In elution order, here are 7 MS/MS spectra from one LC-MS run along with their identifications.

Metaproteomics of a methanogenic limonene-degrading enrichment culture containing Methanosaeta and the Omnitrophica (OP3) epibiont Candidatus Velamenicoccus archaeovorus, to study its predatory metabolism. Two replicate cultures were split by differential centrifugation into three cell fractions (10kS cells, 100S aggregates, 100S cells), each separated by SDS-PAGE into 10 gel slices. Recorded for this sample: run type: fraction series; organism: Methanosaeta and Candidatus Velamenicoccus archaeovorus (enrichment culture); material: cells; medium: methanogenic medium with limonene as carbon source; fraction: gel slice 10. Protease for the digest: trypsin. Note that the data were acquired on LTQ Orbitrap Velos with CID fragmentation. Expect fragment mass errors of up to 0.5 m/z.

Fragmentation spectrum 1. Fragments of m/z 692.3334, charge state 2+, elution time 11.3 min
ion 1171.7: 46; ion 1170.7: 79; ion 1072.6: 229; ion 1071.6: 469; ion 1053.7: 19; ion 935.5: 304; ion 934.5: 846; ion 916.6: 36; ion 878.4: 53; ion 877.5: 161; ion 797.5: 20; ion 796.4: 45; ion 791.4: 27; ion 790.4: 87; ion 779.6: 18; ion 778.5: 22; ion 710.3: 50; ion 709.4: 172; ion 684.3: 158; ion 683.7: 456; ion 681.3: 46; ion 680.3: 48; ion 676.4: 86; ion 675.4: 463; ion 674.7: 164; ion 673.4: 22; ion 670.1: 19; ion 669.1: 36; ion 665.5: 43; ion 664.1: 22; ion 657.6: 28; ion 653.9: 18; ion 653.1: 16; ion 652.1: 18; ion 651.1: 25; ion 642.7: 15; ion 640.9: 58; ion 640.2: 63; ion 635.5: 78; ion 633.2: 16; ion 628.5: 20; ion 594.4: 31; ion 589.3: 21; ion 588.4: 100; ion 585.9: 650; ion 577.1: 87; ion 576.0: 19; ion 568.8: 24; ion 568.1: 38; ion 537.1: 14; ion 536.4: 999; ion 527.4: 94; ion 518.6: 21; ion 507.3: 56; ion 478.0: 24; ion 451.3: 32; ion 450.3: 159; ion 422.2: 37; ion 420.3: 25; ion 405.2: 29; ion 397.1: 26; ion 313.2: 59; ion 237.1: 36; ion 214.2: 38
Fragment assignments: 420.3: y4 | 588.4: y6 +PA | 675.4: y7 +S | 790.4: y8 +D | 877.5: y9 +S | 934.5: y10 +G | 1071.6: y11 +H | 536.4: y11 2+ | 1170.7: y12 +V | 585.9: y12 2+ | 635.5: y13 2+ +V | 214.2: b2 +NV | 313.2: b3 +V | 450.3: b4 +H | 507.3: b5 +G | 594.4: b6 +S | 709.4: b7 +D | 796.4: b8 +S | 916.6: y10-H2O | 527.4: y11-H2O 2+ | 577.1: y12-H2O 2+ | 778.5: b8-H2O | 422.2: a4 | 683.7: prec-H2O 2+ | 451.3: b4 13C | 589.3: y6 13C | 676.4: y7 13C | 710.3: b7 13C | 791.4: y8 13C | 797.5: b8 13C | 878.4: y9 13C | 935.5: y10 13C | 1072.6: y11 13C | 1171.7: y12 13C
Proposed peptide: NVVHGSDSPASASR (0.99)
Theoretical neutral mass: 1382.6539 Da
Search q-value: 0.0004
Precursor neutral mass: 1382.652 Da

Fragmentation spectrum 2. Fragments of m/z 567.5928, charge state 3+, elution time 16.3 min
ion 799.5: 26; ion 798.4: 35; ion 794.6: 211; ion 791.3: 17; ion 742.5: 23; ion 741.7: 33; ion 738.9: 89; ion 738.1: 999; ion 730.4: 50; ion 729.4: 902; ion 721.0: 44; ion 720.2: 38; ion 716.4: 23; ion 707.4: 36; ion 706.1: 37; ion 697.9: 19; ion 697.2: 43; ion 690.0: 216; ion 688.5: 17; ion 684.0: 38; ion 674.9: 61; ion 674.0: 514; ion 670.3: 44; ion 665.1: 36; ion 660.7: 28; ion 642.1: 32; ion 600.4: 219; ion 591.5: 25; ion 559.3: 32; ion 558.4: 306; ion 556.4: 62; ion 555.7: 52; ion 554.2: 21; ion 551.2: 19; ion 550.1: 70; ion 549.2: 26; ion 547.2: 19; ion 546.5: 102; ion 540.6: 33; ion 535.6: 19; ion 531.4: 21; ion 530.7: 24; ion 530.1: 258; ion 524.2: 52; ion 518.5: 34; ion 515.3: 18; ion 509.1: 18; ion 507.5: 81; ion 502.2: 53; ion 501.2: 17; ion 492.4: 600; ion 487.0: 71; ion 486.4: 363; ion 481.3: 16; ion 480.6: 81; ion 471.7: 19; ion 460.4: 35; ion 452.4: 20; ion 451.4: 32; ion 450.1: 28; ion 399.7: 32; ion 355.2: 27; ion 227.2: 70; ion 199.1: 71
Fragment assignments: 798.4: y7 | 399.7: y7 2+ | 600.4: y11 2+ | 674.0: y12 2+ +M[+15.9949] | 738.1: y13 2+ +Q | 492.4: y13 3+ | 794.6: y14 2+ +L | 530.1: y14 3+ | 227.2: b2 +IL | 355.2: b3 +Q | 502.2: b4 +M[+15.9949] | 480.6: b9 2+ | 199.1: a2 | 507.5: y9 2+ or b10-H2O 2+
Proposed peptide: ILQM[+15.9949]ADNTGANDEHR (0.99)
Theoretical neutral mass: 1699.7584 Da
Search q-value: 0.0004
Precursor neutral mass: 1699.757 Da

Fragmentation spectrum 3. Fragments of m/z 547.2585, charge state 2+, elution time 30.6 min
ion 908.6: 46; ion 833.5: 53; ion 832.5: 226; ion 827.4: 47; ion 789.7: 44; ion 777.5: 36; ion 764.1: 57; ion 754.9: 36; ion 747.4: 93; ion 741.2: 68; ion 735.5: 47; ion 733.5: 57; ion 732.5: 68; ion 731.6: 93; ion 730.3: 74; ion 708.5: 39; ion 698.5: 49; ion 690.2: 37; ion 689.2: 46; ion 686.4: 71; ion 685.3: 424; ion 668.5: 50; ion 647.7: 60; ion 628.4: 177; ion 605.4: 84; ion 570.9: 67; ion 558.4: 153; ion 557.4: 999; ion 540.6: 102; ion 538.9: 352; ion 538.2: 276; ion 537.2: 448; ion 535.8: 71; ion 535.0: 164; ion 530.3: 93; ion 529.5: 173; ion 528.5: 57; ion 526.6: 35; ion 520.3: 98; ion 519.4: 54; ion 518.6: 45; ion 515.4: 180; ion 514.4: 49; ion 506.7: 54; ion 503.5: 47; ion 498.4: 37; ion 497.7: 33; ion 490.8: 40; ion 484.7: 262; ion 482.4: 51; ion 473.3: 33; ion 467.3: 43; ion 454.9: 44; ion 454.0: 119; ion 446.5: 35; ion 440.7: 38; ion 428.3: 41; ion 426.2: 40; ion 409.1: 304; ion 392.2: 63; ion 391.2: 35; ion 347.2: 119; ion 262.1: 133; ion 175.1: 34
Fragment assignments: 175.1: y1 +R | 347.2: y3 +GD | 557.4: y5 +PL | 685.3: y6 +Q | 832.5: y7 +F | 262.1: b2 +M[+15.9949]N | 409.1: b3 +F | 537.2: b4 +Q | 747.4: b6 +PL | 391.2: b3-H2O | 392.2: b3-NH3 | 520.3: b4-NH3 | 730.3: b6-NH3 | 558.4: y5 13C | 686.4: y6 13C | 833.5: y7 13C
Proposed peptide: M[+15.9949]NFQPLGDR (0.99)
Theoretical neutral mass: 1092.5022 Da
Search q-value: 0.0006
Precursor neutral mass: 1092.502 Da

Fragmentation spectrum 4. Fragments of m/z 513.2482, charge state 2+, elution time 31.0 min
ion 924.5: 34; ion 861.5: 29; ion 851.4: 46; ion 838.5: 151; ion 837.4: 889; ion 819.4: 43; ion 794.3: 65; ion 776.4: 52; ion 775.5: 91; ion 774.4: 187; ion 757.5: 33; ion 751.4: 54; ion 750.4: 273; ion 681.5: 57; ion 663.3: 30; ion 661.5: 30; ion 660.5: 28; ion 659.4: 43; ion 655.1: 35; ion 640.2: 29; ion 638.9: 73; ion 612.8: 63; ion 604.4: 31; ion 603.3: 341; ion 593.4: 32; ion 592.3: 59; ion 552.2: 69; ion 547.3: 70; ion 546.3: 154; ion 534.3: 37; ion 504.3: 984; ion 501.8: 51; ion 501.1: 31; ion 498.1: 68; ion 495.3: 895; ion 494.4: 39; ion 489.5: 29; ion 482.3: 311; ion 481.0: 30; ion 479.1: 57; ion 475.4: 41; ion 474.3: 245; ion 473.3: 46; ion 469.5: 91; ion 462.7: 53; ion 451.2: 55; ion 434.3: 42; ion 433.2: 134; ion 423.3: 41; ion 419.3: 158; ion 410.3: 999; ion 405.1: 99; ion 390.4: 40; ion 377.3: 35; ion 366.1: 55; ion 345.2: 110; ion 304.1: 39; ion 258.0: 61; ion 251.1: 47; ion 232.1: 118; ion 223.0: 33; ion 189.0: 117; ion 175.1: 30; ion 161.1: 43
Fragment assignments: 175.1: y1 +R | 232.1: y2 +G | 345.2: y3 +L | 474.3: y4 +E | 603.3: y5 +E | 750.4: y6 +F | 837.4: y7 +S | 419.3: y7 2+ | 924.5: y8 +S | 462.7: y8 2+ | 189.0: b2 +TS | 423.3: b4 +SF | 552.2: b5 +E | 794.3: b7 +EL | 851.4: b8 +G | 819.4: y7-H2O | 410.3: y7-H2O 2+ | 258.0: b3-H2O | 405.1: b4-H2O | 534.3: b5-H2O | 663.3: b6-H2O | 161.1: a2 | 504.3: prec-H2O 2+ | 475.4: y4 13C | 604.4: y5 13C | 751.4: y6 13C | 838.5: y7 13C
Proposed peptide: TSSFEELGR (0.99)
Theoretical neutral mass: 1024.4825 Da
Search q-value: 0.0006
Precursor neutral mass: 1024.482 Da

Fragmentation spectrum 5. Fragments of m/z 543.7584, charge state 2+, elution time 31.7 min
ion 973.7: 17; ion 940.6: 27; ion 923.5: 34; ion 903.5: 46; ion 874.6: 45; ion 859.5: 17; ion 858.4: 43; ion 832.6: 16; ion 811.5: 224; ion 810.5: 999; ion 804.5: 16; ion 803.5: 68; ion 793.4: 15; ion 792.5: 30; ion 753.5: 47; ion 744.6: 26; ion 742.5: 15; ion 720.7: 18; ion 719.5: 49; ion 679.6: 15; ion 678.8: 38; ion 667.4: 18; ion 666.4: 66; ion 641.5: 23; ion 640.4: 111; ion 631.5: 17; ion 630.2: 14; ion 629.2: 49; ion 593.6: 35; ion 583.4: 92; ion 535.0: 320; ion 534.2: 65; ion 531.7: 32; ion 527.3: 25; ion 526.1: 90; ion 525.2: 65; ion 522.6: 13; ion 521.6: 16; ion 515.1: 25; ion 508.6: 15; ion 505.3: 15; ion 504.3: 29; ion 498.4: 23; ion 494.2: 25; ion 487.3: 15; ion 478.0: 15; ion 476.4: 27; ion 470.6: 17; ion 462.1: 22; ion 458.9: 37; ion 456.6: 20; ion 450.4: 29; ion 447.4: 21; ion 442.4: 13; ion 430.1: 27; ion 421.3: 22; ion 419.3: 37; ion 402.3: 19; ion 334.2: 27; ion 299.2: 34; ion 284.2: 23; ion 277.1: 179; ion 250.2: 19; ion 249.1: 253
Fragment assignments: 666.4: y6 | 753.5: y7 +S | 810.5: y8 +G | 923.5: y9 +L | 277.1: b2 +YL | 334.2: b3 +G | 421.3: b4 +S | 811.5: b8 | 940.6: b9 +E | 476.4: y4-H2O | 792.5: y8-H2O | 249.1: a2 | 535.0: prec-H2O 2+ | 667.4: y6 13C
Proposed peptide: YLGSGDAFEK (0.99)
Theoretical neutral mass: 1085.5029 Da
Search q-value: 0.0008
Precursor neutral mass: 1085.502 Da

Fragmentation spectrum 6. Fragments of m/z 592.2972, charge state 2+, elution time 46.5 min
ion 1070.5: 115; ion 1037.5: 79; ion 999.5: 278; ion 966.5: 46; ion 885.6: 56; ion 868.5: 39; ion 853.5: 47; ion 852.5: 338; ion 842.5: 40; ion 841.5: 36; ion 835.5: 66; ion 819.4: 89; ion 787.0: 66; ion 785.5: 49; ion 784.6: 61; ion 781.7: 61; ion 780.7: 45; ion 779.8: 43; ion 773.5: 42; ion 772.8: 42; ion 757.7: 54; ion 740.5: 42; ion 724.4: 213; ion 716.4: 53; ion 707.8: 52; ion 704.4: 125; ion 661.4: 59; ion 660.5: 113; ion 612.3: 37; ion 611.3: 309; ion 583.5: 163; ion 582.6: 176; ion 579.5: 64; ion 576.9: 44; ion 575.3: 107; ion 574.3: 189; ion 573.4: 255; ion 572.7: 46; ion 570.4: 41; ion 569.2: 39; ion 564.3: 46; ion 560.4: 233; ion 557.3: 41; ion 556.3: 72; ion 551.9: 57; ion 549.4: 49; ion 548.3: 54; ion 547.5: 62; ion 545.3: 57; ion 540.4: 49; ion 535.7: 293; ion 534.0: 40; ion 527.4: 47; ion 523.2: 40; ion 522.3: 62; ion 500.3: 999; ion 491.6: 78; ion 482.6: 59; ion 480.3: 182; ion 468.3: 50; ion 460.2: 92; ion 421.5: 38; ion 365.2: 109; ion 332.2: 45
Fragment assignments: 365.2: y3 +FAK | 480.3: y4 +D | 611.3: y5 +M | 724.4: y6 +L | 852.5: y7 +Q | 999.5: y8 +M[+15.9949] | 500.3: y8 2+ | 1070.5: y9 +A | 535.7: y9 2+ | 332.2: b3 +IAM[+15.9949] | 460.2: b4 +Q | 573.4: b5 +L | 704.4: b6 +M | 819.4: b7 +D | 966.5: b8 +F | 1037.5: b9 +A | 835.5: y7-NH3 | 556.3: b5-NH3 | 545.3: a5 | 612.3: y5 13C | 853.5: y7 13C
Proposed peptide: IAM[+15.9949]QLMDFAK (0.99)
Theoretical neutral mass: 1182.5777 Da
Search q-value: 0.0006
Precursor neutral mass: 1182.580 Da

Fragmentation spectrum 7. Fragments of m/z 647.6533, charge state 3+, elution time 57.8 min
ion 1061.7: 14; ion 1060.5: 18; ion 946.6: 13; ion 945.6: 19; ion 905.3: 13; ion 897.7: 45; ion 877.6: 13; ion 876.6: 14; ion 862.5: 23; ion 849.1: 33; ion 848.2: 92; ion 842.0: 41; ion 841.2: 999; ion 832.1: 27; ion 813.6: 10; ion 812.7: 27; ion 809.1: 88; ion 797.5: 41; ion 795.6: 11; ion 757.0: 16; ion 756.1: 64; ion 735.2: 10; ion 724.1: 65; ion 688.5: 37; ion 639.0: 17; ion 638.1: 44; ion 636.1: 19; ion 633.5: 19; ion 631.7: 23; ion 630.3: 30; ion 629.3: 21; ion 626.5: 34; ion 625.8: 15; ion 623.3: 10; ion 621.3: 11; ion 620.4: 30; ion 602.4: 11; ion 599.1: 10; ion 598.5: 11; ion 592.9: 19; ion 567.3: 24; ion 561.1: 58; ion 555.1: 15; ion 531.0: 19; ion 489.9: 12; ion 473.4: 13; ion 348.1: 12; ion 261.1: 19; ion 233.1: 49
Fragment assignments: 567.3: y9 2+ | 631.7: y10 2+ +E | 688.5: y11 2+ +L | 724.1: y12 2+ +A | 797.5: y13 2+ +M[+15.9949] | 841.2: y14 2+ +S | 561.1: y14 3+ | 848.2: b14 2+ | 832.1: y14-H2O 2+ | 233.1: a2
Proposed peptide: FISM[+15.9949]ALEEMERDNLVK (0.99)
Theoretical neutral mass: 1939.9383 Da
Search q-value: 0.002
Precursor neutral mass: 1939.938 Da